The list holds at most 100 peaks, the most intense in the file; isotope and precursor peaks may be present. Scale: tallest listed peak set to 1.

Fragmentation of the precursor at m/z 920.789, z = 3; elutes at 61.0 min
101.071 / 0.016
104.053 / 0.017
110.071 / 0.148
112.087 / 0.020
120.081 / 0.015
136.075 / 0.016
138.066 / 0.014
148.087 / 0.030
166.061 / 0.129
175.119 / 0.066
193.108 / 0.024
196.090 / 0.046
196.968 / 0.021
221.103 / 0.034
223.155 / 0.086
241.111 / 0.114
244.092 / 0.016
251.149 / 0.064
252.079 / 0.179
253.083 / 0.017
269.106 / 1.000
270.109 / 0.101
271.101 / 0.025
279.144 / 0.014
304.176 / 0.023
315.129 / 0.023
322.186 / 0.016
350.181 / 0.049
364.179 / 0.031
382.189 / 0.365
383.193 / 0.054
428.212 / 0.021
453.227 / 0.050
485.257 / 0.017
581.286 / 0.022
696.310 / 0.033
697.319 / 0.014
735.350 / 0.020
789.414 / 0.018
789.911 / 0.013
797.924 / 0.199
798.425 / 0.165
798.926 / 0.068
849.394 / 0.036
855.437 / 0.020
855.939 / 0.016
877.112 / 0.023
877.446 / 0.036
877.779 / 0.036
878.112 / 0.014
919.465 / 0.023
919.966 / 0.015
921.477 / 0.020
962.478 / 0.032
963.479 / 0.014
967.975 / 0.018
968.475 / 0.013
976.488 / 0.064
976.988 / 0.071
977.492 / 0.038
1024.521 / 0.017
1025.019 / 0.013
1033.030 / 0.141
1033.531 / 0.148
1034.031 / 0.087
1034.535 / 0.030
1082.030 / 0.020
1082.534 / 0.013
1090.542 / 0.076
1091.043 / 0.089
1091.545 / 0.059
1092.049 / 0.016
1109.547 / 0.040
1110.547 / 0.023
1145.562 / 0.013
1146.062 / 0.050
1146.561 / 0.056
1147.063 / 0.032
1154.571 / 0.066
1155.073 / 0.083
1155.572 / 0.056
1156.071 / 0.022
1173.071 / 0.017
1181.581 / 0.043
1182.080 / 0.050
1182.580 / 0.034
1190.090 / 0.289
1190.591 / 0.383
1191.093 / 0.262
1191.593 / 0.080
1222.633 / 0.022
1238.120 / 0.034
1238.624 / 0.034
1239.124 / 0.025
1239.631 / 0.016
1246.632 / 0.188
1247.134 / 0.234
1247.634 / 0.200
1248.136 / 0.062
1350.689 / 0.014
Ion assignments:
ion	m/z
y1 +R	175.119
y13^2+	797.924
y14^2+ +D	855.437
y16^2+ +NQ	976.488
y17^2+ +I	1033.030
y18^2+ +D	1090.542
y19^2+ +Q	1154.571
y20^2+ +A	1190.090
y21^2+ +I	1246.632
y22^3+ +H	877.112
b2 +MH	269.106
b3 +I	382.189
b4 +A	453.227
b5 +Q	581.286
b6 +D	696.310
y4-NH3	485.257
y6-NH3	735.350
y7-NH3	849.394
y8-NH3	962.478
y9-NH3	1109.547
y10-NH3	1222.633
y11-NH3	1350.689
y13-NH3^2+	789.414
y16-NH3^2+	967.975
y17-NH3^2+	1024.521
y18-NH3^2+	1082.030
y19-H2O^2+	1145.562
y19-NH3^2+	1146.062
y20-NH3^2+	1181.581
y21-NH3^2+	1238.120
b3-H2O	364.179
a2	241.111
internal HI-CO	223.155
internal QD	244.092
internal HI	251.149
internal AQD	315.129
internal HIA	322.186
internal IAQD	428.212
immonium Q	101.071
immonium M	104.053
immonium H	110.071
immonium R-NH3	112.087
immonium F	120.081
immonium Y	136.075
b2 iso1	270.109
b3 iso1	383.193
b6 iso1	697.319
y13-NH3^2+ iso1	789.911
y13^2+ iso1	798.425
y13^2+ iso2	798.926
y14^2+ iso1	855.939
y22^3+ iso1	877.446
y22^3+ iso2	877.779
y22^3+ iso3	878.112
y8-NH3 iso1	963.479
y16-NH3^2+ iso1	968.475
y16^2+ iso1	976.988
y16^2+ iso2	977.492
y17-NH3^2+ iso1	1025.019
y17^2+ iso1	1033.531
y17^2+ iso2	1034.031
y17^2+ iso3	1034.535
y18-NH3^2+ iso1	1082.534
y18^2+ iso1	1091.043
y18^2+ iso2	1091.545
y18^2+ iso3	1092.049
y9-NH3 iso1	1110.547
y19-NH3^2+ iso1	1146.561
y19-NH3^2+ iso2	1147.063
y19^2+ iso1	1155.073
y19^2+ iso2	1155.572
y19^2+ iso3	1156.071
y20-NH3^2+ iso1	1182.080
y20-NH3^2+ iso2	1182.580
y20^2+ iso1	1190.591
y20^2+ iso2	1191.093
y20^2+ iso3	1191.593
y21-NH3^2+ iso1	1238.624
y21-NH3^2+ iso2	1239.124
y21-NH3^2+ iso3	1239.631
y21^2+ iso1	1247.134
y21^2+ iso2	1247.634
y21^2+ iso3	1248.136
Suggested sequence: MHIAQDINQDNLQLFLNSYNGRR
Probability: 0.99
Modified residues: none | Chemical formula: C118H186N38O37S | Theoretical neutral mass: 2759.3562 Da | Bond coverage: 10 of 22 | Source protein: Protein NDRG3 (NDRG3, Q9UGV2) | Protein positions: 211-233 | Species: Homo sapiens | Observed mass: 2759.345 Da | Order not shown by the fragments: N8-Q9, N11-R22

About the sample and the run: The sample is from Homo sapiens. The sample: strain: HEK293; material: cells; extract: total proteome; method: SILAC labelling; fraction: 04. Proteins were digested with trypsin. Fragmented by HCD.